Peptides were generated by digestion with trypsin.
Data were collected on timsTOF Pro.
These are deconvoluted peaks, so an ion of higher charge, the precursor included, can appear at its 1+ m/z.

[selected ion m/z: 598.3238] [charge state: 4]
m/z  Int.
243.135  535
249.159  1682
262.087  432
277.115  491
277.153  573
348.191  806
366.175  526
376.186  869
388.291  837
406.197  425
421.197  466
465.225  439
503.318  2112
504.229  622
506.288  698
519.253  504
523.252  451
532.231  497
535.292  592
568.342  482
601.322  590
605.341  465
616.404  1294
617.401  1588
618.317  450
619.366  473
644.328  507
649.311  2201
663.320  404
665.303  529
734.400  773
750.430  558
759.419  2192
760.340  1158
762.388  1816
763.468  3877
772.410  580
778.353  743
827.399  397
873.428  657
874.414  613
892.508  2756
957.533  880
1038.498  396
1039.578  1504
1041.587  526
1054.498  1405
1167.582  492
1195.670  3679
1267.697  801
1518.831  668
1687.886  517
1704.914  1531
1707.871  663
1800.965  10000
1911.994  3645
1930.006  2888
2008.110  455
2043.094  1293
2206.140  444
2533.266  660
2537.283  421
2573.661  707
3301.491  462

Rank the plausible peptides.
AIYLEPWHLDIFEFLDLKK, near certain

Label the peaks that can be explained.
y(3) at 388.29, y(4) at 503.32, y(5) at 616.40, y(6) at 763.47, y(7) at 892.51, y(8) at 1039.58, y(10) at 1267.70, y(12)++ at 759.42, y(14) at 1800.97, y(15) at 1930.01, y(16) at 2043.09, y(17) at 2206.14, b(3) at 348.19, y(15)-H2O at 1911.99, int(LE) at 243.14, int(IY-CO) at 249.16, int(FE) at 277.12, int(IY) at 277.15, int(HLD) at 366.18, int(DIF) at 376.19, int(YLE) at 406.20, int(PWH) at 421.20, int(PWHLD) at 649.31, int(PWHLDI) at 762.39

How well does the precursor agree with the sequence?
Taking 598.3253 as the calculated m/z, the error equals -2.6 ppm.